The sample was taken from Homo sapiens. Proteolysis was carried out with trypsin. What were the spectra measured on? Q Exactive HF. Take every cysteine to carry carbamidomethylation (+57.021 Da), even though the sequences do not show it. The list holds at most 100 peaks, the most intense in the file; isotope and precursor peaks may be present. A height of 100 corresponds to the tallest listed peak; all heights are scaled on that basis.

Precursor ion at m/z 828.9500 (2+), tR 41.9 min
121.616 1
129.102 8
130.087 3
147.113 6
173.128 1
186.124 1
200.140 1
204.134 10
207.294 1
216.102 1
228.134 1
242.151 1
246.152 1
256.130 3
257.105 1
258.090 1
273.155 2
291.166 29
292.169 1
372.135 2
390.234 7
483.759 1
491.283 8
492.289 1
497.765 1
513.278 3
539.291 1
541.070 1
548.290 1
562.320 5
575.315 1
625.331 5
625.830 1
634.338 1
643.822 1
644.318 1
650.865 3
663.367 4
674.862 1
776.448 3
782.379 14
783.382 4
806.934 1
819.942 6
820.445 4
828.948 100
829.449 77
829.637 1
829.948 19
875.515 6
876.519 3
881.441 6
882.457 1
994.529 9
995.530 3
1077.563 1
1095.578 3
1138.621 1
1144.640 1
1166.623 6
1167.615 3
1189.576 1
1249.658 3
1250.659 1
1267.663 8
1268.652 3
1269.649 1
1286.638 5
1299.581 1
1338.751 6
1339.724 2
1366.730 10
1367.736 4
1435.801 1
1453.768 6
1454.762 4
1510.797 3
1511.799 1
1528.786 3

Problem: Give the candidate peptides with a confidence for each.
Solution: LQDRGPDVLTATVSGK (prob. 99%)

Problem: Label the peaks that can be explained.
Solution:
mz,ion
129.102,y1-H2O
130.087,y1-NH3
147.113,y1
186.124,y2-H2O
204.134,y2
242.151,b2
273.155,y3-H2O
291.166,y3
292.169,y3 iso1
390.234,y4
491.283,y5
492.289,y5 iso1
497.765,b9++
513.278,b4
539.291,b10-H2O++
548.290,b10++
562.320,y6
625.331,b12-H2O++
625.830,b12-H2O++ iso1
634.338,b12++
650.865,y13++
663.367,y7
674.862,b13-H2O++
776.448,y8
782.379,b7
783.382,b7 iso1
819.942,precursor-H2O++
820.445,precursor-H2O++ iso1
828.948,precursor++
829.449,precursor++ iso1
829.948,precursor++ iso2
875.515,y9
876.519,y9 iso1
881.441,b8
994.529,b9
995.530,b9 iso1
1077.563,b10-H2O
1095.578,b10
1138.621,a11
1166.623,b11
1249.658,b12-H2O
1250.659,b12-H2O iso1
1267.663,b12
1366.730,b13
1367.736,b13 iso1
1453.768,b14
1454.762,b14 iso1
1510.797,b15
1511.799,b15 iso1

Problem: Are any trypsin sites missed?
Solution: Uncut after R4; total 1.

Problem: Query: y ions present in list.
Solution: y1, y2, y3, y4, y5, y6, y7, y8, y9 and y13.

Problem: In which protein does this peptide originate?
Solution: Inter-alpha-trypsin inhibitor heavy chain H4 (ITIH4, Q14624), residues 497 to 512.